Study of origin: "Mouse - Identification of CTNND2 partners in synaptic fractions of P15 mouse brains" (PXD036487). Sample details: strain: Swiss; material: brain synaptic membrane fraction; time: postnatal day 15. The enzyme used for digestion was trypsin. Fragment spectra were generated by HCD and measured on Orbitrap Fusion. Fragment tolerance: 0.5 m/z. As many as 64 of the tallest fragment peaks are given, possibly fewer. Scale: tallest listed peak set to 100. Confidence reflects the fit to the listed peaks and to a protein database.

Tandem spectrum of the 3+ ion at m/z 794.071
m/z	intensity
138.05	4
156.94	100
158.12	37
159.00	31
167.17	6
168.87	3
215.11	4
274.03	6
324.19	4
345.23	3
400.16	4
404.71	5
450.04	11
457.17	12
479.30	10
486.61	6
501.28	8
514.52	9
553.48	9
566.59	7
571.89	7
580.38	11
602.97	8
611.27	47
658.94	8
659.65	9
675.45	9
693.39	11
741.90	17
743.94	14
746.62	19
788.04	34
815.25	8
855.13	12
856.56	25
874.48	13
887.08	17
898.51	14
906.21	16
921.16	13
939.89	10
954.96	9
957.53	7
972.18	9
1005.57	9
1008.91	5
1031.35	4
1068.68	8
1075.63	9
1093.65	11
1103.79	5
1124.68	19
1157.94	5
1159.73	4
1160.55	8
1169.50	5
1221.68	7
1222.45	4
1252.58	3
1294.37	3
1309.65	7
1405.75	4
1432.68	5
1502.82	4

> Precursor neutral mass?
2379.191 Da; that is (m/z − 1.00728) times 3.

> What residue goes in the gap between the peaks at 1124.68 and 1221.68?
Gap: 97.00 | Match: proline (P) | Residue mass: 97.05

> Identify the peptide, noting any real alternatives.
1. KTSNSVEKTPSPPEPEPAGTAQK [very strong, 99%]

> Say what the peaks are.
y12 2+ (611.27), precursor-H2O 3+ (788.04), b8-H2O (856.56), b7 (746.62), y11 (1124.68), b14 2+ (741.90), y9 (898.51), b8 (874.48), b16 2+ (855.13), b11 2+ (580.38), y9 2+ (450.04), y10 2+ (514.52), b5-NH3 (501.28), y12 (1221.68), b9-H2O (957.53), y14 (1405.75), b11 (1159.73)

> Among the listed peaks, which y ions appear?
y9, y10, y11, y12 and y14.

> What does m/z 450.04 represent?
m/z 450.04 is assigned as y9 2+, that is, the last 9 residues (PEPAGTAQK), charge 2+.

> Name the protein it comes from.
Brain enriched myelin associated protein 1 (Bcas1, F7BNZ5), residues 261 to 283.

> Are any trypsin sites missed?
The chain stayed uncut after K1 and K8, which makes 2.